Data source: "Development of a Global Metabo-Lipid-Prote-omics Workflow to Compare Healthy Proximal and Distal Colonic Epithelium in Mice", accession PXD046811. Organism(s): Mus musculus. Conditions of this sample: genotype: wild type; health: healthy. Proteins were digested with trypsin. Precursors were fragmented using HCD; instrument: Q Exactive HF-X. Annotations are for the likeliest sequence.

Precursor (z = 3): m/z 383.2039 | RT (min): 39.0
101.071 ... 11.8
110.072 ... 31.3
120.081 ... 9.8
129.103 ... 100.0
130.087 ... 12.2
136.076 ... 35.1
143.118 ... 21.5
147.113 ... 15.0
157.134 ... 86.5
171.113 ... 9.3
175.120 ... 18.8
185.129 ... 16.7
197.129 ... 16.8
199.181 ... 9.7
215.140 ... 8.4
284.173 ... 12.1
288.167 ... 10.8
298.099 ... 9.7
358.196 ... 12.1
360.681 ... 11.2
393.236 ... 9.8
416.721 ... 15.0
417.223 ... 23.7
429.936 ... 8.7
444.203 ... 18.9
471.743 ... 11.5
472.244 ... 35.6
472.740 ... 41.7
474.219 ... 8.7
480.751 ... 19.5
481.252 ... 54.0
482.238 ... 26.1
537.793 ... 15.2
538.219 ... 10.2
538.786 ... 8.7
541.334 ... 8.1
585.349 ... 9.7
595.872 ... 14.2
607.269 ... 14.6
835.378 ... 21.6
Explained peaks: 147.113 = y1 | 284.173 = y2 | 444.203 = y3 | 607.269 = y4 | 360.681 = y5 2+ | 835.378 = y6 | 482.238 = y7 2+ | 538.786 = y8 2+ | 185.129 = b2 | 541.334 = b5 | 129.103 = y1-H2O | 130.087 = y1-NH3 | 157.134 = a2 | 110.072 = immonium H | 136.076 = immonium Y
Putative peptide: ALKDLYC(cam)HK
Estimated probability: 99%
Modifications: carbamidomethylation on C7
Molecular formula: C51H82N14O14S
Share of listed intensity explained: 50%
Backbone bonds with an ion: 8 of 8
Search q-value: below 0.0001
Stretches of unproven order: none